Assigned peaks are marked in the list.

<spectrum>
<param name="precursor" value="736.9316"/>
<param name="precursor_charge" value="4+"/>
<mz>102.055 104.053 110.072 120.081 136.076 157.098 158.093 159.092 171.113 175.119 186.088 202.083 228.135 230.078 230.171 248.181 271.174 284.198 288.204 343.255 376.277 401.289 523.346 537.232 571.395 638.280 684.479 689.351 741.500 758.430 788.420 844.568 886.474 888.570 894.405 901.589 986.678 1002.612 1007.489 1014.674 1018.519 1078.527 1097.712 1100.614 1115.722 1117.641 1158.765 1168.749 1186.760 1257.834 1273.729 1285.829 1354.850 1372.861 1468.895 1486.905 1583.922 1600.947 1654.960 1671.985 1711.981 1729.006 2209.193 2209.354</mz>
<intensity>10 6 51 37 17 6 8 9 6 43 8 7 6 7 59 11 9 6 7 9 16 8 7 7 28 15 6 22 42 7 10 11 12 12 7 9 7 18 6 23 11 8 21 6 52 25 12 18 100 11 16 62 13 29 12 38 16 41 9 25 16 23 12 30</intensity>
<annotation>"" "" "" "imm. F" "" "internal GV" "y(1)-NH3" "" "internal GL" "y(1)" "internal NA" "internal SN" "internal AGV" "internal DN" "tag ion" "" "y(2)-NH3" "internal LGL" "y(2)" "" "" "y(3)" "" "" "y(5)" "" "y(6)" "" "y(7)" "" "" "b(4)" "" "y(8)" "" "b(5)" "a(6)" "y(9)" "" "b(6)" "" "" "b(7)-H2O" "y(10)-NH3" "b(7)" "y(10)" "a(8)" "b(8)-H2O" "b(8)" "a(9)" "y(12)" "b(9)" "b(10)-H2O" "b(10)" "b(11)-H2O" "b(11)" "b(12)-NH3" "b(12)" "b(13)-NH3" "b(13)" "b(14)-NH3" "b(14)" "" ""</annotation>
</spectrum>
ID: [+229.1629]-TGVK[+229.1629]GLTAVSNNAGVDNFGLGLLLR [confident, 99%]
Molecular formula: C125[13C]8H224N34[15N]2O38
Calculated monoisotopic mass: 2943.6911 Da
Precursor mass error: +2.1 ppm
Cleavages seen: 20 of 24
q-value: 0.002
Source protein: Succinyl-CoA:3-ketoacid coenzyme A transferase 1, mitochondrial (OXCT1, P55809)
Location: 80-104
Organism: Homo sapiens
Neutral mass: 2943.697 Da
Order taken from the database: T1-K4, G21-L22

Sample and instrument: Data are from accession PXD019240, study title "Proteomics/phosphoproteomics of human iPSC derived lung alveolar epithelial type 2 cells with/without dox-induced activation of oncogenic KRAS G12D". The sample derives from Homo sapiens. Conditions of this sample: strain: iPSC line with NKX2-1 GFP and SFTPC tdTomato reporters; material: iPSC-derived alveolar epithelial type 2 cells; genotype: doxycycline-inducible KRAS G12D in AAVS1; extract: whole proteome; tmt mix: doxycycline vs vehicle. Proteins were digested with trypsin. Spectrometer: Q Exactive HF-X. Note that fragments of known charge are reported as if singly charged.